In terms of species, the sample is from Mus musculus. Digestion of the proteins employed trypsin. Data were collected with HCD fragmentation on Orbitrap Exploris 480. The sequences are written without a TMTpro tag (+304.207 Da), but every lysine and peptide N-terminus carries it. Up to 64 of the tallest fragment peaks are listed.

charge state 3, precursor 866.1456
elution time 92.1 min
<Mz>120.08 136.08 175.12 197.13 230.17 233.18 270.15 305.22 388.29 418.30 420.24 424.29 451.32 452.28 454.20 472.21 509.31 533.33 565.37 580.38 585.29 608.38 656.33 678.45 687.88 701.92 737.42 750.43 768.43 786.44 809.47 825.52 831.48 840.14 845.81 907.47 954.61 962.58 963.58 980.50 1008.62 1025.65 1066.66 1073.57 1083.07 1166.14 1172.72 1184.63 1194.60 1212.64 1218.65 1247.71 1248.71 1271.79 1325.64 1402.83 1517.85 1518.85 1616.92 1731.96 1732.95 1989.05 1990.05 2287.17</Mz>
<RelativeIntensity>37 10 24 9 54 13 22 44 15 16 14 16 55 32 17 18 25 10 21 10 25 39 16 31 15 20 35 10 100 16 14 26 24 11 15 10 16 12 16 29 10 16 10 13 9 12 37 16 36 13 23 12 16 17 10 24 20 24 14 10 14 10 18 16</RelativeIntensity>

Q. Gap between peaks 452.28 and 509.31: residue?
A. The gap comes to 57.03. The residue that fits is glycine (G), residue mass 57.02.

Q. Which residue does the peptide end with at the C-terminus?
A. Lysine [K].

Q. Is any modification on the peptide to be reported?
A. None to report.

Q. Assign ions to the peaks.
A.
| m/z | ion |
|---|---|
| 120.08 | F immonium |
| 305.22 | tag ion |
| 424.29 | a1 |
| 451.32 | y1 |
| 452.28 | b1 |
| 472.21 | VEQD internal |
| 509.31 | b2 |
| 580.38 | a3 |
| 608.38 | b3 |
| 701.92 | y9++ |
| 737.42 | b4 |
| 750.43 | y10-H2O++ |
| 954.61 | y5 |
| 980.50 | b6 |
| 1008.62 | y6-NH3 |
| 1025.65 | y6 |
| 1172.72 | y7 |
| 1194.60 | b8 |
| 1271.79 | y8 |
| 1325.64 | b9 |
| 1402.83 | y9 |
| 1517.85 | y10 |
| 1518.85 | y10 13C |
| 1616.92 | y11 |
| 1731.96 | y12 |
| 1732.95 | y12 13C |
| 1989.05 | y14 |
| 1990.05 | y14 13C |

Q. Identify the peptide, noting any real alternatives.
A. FGVEQDVDMVFASFIRK - 0.99

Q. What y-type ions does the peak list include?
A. y1, y5, y6, y7, y8, y9, y10, y11, y12 and y14.

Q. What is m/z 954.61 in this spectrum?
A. The peak at m/z 954.61 comes from y5, that is, the last 5 residues (SFIRK), charge 1+.

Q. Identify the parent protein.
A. Pyruvate kinase PKM (Pkm, P52480), residues 231 to 247.